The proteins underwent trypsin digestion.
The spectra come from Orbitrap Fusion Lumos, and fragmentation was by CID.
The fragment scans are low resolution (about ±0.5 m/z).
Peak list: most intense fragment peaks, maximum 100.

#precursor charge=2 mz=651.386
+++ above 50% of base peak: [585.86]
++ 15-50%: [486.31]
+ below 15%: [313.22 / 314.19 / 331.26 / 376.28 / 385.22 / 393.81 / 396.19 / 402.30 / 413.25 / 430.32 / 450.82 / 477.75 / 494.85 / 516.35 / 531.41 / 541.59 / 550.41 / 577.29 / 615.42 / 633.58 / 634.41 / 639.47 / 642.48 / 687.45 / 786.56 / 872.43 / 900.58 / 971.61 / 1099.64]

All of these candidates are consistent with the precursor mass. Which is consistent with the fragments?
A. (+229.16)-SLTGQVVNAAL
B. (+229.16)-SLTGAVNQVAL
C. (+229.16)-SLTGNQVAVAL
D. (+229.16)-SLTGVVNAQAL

D

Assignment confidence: very strong, 99%
Fragment ions: 786.56 is b6 | 687.45 is b5 | 642.48 is p-H2O++ | 971.61 is b8 | 516.35 is y5 | 615.42 is y6 | 900.58 is b7 | 1099.64 is b9 | 314.19 is y3-NH3 | 331.26 is y3 | 430.32 is b2 | 531.41 is b3